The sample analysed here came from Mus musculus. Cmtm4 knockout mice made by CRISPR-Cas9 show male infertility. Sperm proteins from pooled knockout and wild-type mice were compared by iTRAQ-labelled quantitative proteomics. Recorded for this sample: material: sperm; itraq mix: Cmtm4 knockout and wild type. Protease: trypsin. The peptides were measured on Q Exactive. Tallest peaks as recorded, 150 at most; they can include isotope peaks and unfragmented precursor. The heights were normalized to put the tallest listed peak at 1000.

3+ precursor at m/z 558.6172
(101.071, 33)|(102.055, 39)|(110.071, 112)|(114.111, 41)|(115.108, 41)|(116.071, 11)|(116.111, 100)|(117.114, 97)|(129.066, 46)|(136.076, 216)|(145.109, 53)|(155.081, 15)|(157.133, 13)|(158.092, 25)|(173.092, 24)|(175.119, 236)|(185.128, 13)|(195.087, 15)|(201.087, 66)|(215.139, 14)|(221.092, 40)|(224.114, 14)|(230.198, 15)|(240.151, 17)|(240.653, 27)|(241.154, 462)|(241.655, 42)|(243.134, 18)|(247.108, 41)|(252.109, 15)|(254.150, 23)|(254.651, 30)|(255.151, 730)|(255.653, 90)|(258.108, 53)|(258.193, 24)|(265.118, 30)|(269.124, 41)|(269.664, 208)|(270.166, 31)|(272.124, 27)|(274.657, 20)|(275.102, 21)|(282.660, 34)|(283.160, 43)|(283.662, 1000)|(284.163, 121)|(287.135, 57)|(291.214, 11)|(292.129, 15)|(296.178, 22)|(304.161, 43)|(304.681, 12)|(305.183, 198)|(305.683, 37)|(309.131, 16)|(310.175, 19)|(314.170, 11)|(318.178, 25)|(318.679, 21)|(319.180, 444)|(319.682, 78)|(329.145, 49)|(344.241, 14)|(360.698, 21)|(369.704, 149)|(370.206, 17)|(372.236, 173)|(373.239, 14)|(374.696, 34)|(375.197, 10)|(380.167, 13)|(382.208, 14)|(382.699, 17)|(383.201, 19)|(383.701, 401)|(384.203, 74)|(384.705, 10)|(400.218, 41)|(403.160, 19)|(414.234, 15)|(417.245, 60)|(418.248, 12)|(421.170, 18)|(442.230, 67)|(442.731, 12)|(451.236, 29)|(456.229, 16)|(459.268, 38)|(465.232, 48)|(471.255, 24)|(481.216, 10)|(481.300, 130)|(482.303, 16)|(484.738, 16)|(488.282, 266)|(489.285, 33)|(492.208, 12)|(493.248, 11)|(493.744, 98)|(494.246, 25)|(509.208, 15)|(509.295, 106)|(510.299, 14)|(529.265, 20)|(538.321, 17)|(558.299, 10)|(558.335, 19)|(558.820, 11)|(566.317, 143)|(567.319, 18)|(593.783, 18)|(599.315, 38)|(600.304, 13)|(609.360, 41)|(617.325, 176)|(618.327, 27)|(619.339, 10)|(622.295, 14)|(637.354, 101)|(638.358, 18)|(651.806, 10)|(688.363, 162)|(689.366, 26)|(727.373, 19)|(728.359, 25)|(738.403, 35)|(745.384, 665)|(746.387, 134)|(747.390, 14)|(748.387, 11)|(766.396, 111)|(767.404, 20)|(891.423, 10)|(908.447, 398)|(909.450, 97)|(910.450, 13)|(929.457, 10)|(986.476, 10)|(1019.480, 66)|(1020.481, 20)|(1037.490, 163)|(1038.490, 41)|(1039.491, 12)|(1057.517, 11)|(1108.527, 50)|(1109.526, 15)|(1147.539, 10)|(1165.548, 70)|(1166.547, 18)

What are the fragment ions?
- y1, 175.119
- y2, 304.161
- y3, 417.245
- y4, 488.282
- y5, 617.325
- y6, 688.363
- y7, 745.384
- y8, 908.447
- y9, 1037.490
- y10, 1108.527
- y11, 1165.548
- y12++, 651.806
- b1, 258.193
- b3, 372.236
- b4, 509.295
- b4++, 255.151
- b5, 566.317
- b5++, 283.662
- b6, 637.354
- b6++, 319.180
- b7, 766.396
- b7++, 383.701
- b8, 929.457
- b8++, 465.232
- b9, 986.476
- b9++, 493.744
- b10, 1057.517
- b10++, 529.265
- b11++, 593.783
- y1-NH3, 158.092
- y2-NH3, 287.135
- y3-NH3, 400.218
- y4-NH3, 471.255
- y5-H2O, 599.315
- y5-NH3, 600.304
- y7-H2O, 727.373
- y7-NH3, 728.359
- y8-NH3, 891.423
- y9-H2O, 1019.480
- y11-H2O, 1147.539
- b5-H2O++, 274.657
- b6-H2O, 619.339
- b6-H2O++, 310.175
- b7-H2O++, 374.696
- b8-H2O++, 456.229
- b9-H2O++, 484.738
- a1, 230.198
- a3, 344.241
- a4, 481.300
- a5, 538.321
- a6, 609.360
- a7, 738.403
- int(GA-CO), 101.071
- int(GA), 129.066
- int(AL-CO), 157.133
- int(AE-CO), 173.092
- int(AL), 185.128
- int(GH), 195.087
- int(AE), 201.087
- int(LE-CO), 215.139
- int(YG), 221.092
- int(LE), 243.134
- int(GGH), 252.109
- int(GAE), 258.108
- int(AEA), 272.124
- int(YGA), 292.129
- int(GGHG), 309.131
- int(EAL), 314.170
- int(GAEA), 329.145
- int(GAEY), 421.170
- E immonium, 102.055
- H immonium, 110.071
- Y immonium, 136.076
- tag ion, 145.109
- reporter ion, 114.111
- reporter ion, 115.108
- reporter ion, 116.111
- reporter ion, 117.114
- b4++ M+1, 255.653
- b5++ M+1, 284.163
- b6++ M+1, 319.682
- b3 M+1, 373.239
- b7-H2O++ M+1, 375.197
- b7++ M+1, 384.203
- b7++ M+2, 384.705
- y3 M+1, 418.248
- a4 M+1, 482.303
- y4 M+1, 489.285
- b9++ M+1, 494.246
- b4 M+1, 510.299
- b5 M+1, 567.319
- y5 M+1, 618.327
- b6 M+1, 638.358
- y6 M+1, 689.366
- y7 M+1, 746.387
- y7 M+2, 747.390
- y7 M+3, 748.387
- b7 M+1, 767.404
- y8 M+1, 909.450
- y8 M+2, 910.450
- y9-H2O M+1, 1020.481
- y9 M+1, 1038.490
- y9 M+2, 1039.491
- y10 M+1, 1109.526
- y11 M+1, 1166.547

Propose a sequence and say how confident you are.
{"(itraq4)-IGGHGAEYGAEALER": "near certain, 99%"}

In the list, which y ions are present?
y1, y2, y3, y4, y5, y6, y7, y8, y9, y10, y11 and y12.

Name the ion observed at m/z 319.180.
Peak at m/z 319.180, assigned b6++: the first 6 residues (IGGHGA), charge 2+.

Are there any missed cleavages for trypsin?
Missed sites: 0.

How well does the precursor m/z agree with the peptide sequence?
Expected m/z 558.6170; deviation +0.4 ppm.